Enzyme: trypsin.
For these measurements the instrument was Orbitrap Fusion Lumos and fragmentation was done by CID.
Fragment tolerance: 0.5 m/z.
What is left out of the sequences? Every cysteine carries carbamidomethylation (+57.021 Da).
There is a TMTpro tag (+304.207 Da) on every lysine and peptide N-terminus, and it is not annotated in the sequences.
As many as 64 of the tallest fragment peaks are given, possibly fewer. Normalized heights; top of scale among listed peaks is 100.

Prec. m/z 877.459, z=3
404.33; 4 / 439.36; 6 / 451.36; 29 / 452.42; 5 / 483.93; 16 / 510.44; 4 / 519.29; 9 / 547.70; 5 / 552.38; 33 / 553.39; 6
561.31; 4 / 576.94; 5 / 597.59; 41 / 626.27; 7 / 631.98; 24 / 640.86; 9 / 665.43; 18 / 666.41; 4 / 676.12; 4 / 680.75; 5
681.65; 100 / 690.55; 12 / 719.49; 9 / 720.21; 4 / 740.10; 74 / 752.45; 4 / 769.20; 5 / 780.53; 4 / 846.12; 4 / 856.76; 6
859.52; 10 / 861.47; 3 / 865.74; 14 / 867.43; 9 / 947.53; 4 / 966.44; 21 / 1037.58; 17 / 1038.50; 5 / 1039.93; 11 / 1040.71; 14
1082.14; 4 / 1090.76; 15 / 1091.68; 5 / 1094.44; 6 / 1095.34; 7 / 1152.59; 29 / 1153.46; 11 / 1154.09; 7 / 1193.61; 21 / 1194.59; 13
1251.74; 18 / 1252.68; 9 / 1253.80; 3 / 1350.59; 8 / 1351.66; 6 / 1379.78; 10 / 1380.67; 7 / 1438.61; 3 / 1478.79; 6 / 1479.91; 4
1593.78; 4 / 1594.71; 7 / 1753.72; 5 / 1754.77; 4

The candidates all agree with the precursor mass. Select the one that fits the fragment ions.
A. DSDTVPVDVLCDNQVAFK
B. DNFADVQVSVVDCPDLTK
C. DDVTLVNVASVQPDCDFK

B.

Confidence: 99%
Fragment ions:
439.36  y5^2
451.36  y1
452.42  y1 13C
483.93  b6^2
519.29  y6^2
552.38  y2
553.39  y2 13C
576.94  y7^2
597.59  b8^2
626.27  y8^2
631.98  b9-18^2
640.86  b9^2
665.43  y3
666.41  y3 13C
676.12  y9^2
681.65  b10-18^2
690.55  b10^2
719.49  y10^2
740.10  b11^2
752.45  b4
769.20  y11^2
780.53  y4
859.52  y5-18
867.43  b5
966.44  b6
1037.58  y6
1038.50  y6 13C
1039.93  b16^2
1090.76  b17^2
1094.44  b7
1152.59  y7
1153.46  y7 13C
1193.61  b8
1194.59  b8 13C
1251.74  y8
1252.68  y8 13C
1350.59  y9
1351.66  y9 13C
1379.78  b10
1380.67  b10 13C
1478.79  b11
1479.91  b11 13C
1593.78  b12
1753.72  b13
1754.77  b13 13C